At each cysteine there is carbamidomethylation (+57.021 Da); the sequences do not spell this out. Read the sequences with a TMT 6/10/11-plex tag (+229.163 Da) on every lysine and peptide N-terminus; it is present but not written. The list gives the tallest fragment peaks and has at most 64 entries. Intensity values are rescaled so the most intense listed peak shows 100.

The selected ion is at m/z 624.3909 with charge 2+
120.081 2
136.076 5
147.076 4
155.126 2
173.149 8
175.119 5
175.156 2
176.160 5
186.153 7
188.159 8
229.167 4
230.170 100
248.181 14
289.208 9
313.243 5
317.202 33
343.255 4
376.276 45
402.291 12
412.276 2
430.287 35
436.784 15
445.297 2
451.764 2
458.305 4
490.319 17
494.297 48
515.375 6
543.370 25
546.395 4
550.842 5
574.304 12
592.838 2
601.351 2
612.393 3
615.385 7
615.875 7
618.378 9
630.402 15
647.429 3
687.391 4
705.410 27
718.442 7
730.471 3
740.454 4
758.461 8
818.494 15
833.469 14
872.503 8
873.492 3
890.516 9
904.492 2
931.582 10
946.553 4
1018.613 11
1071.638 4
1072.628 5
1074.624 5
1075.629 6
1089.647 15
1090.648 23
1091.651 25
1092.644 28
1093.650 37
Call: SLLSQNK, probability 0.99
Elemental formula: C49[13C]8H100N12[15N]2O16
Precursor mass error: +1.7 ppm
Intensity explained: 52%
Bonds covered: 6 of 6
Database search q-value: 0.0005
From protein: E3 ubiquitin-protein ligase listerin (LTN1, O94822)
Residues: 253-259
Neutral mass: 1246.767 Da
Order not fixed by the main ion series: none
Assignments:
intact tag	230.17
a1	289.21
b1	317.20
y1	376.28
a2	402.29
b2-H2O	412.28
b2	430.29
y2	490.32
a3	515.38
b3	543.37
y3-NH3	601.35
b4-H2O	612.39
precursor-H2O++	615.39
precursor-NH3++	615.88
y3	618.38
b4	630.40
y4	705.41
a5	730.47
b5-H2O	740.45
b5	758.46
y5	818.49
b6	872.50
y6	931.58

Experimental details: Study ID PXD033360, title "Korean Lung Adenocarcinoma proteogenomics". The origin of the sample is Homo sapiens. Recorded for this sample: material: lung tissue; clinical group: never-smoker lung adenocarcinoma without EGFR or ALK alteration; extract: tryptic peptides, high-pH reversed-phase fraction, global proteome; fraction: 21. The protease used was trypsin. The fragmentation method was HCD, and the measurements were made on Q Exactive.